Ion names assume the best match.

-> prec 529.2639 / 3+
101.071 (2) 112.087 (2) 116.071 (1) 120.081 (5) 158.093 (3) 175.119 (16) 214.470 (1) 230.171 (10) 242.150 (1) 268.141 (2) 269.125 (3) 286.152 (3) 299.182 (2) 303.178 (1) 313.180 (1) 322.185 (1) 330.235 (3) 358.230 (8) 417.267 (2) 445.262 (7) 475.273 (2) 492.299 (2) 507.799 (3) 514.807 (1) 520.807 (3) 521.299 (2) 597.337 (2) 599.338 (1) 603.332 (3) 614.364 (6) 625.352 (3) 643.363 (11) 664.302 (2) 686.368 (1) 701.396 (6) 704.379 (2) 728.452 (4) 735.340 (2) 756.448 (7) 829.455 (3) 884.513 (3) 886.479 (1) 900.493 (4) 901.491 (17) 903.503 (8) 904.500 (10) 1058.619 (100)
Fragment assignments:
175.119  y1 +R
664.302  y6
735.340  y7 +A
475.273  b3 +(+229.16)-TSG
603.332  b4 +Q
704.379  b5 +T
158.093  y1-NH3
686.368  b5-H2O
101.071  imm. Q
112.087  imm. R-NH3
120.081  imm. F
230.171  tag ion
Best hit: (+229.16)-TSGQTFANSNSSR
ID confidence: 90%
Formula: C61[13C]4H105N20[15N]O25; Explained intensity: 18%; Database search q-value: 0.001; Protein: Kinesin-like protein KIF2C (KIF2C, Q99661); Observed mass: 1584.770 Da; Order taken from the database: T1-G3, N8-S12

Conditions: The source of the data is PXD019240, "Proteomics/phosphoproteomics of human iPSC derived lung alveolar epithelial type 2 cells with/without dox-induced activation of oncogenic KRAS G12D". The specimen is from Homo sapiens. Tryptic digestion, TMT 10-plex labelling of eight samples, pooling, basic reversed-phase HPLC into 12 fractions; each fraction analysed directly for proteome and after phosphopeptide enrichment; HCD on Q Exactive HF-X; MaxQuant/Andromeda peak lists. Sample conditions: strain: iPSC line with NKX2-1 GFP and SFTPC tdTomato reporters; material: iPSC-derived alveolar epithelial type 2 cells; genotype: doxycycline-inducible KRAS G12D in AAVS1; extract: whole proteome; tmt mix: doxycycline vs vehicle. The digestion used trypsin. Acquisition instrument: Q Exactive HF-X. The peak lists were processed by MaxQuant, which moves fragments of known charge to their 1+ m/z.